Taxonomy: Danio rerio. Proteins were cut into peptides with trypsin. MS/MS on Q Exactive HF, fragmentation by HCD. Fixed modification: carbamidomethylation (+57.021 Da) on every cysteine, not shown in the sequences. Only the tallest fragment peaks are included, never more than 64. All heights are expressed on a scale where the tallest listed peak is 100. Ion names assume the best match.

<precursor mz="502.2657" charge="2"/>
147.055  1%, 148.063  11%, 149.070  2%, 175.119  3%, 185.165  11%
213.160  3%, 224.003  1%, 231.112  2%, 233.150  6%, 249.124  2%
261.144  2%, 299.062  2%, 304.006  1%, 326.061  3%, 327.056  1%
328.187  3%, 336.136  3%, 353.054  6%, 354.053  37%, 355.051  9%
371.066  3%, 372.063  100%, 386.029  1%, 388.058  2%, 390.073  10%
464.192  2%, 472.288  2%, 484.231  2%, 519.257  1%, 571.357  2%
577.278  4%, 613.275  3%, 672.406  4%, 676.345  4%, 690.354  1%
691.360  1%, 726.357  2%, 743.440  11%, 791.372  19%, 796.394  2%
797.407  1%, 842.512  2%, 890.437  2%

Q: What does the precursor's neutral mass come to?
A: 1002.517 Da, i.e. (m/z − 1.00728) × 2.

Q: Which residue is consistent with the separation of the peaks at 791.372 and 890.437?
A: Between the peaks lies a gap of 99.065, matching valine (V), for which the residue mass is 99.068.

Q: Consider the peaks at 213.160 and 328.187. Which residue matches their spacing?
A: The gap is 115.027, which matches aspartate (D), residue mass 115.027.

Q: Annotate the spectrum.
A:
- y1, 175.12
- a2, 185.17
- b2, 213.16
- b3, 328.19
- y3, 464.19
- y4, 577.28
- y5, 676.35
- y6, 791.37
- y7, 890.44

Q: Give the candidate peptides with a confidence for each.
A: LVDVICER
Match confidence: 99%

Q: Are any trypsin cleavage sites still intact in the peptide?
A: The peptide contains none.